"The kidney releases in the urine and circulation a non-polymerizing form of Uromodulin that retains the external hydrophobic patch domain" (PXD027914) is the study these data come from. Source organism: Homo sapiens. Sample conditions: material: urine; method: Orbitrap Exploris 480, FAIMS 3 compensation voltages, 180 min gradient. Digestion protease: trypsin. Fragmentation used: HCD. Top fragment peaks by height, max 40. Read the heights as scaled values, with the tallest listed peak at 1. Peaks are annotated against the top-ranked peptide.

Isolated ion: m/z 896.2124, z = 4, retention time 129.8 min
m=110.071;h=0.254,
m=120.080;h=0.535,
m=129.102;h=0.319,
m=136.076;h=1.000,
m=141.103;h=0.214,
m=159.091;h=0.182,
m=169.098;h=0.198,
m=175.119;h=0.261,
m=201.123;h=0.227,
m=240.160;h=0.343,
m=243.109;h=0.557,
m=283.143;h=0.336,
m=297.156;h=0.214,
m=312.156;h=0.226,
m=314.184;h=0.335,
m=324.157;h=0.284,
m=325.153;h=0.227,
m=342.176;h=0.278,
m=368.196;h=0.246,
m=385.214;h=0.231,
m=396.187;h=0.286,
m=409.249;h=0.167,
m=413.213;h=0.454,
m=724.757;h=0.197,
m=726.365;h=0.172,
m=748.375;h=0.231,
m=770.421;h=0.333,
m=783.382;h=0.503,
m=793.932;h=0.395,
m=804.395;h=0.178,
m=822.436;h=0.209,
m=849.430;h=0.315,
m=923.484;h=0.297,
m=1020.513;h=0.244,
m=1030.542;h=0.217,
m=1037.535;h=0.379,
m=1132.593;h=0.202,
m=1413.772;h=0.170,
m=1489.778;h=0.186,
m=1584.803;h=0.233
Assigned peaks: 822.436 y7+, 923.484 y8+ +T, 1037.535 y9+ +N, 1489.778 y13+, 793.932 y14++ +P, 243.109 b3+ +AGN, 342.176 b4+ +V, 413.213 b5+ +A, 129.102 y1-H2O+, 748.375 y6-NH3+, 1020.513 y9-NH3+, 1132.593 y10-H2O+, 849.430 y15-NH3++, 325.153 b4-NH3+, 396.187 b5-NH3+, 314.184 a4+, 141.103 internal-AP-CO, 169.098 internal-AP, 312.156 internal-PVD, 324.157 internal-PPE, 110.071 immonium H, 120.080 immonium F, 136.076 immonium Y
Top hit: AGNVAPGTFTLYLHPVDNQPPEILNTGFTIQEK
Probability correct: 0.90
PTMs: none
Formula: C163H249N41O50
Theoretical neutral mass: 3580.8202 Da
Mass error: +0.1 ppm
Explained intensity: 64%
Cleavages seen: 8 of 32
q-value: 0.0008
From protein: FRAS1-related extracellular matrix protein 2 (FREM2, Q5SZK8)
Location: 810-842
Observed mass: 3580.820 Da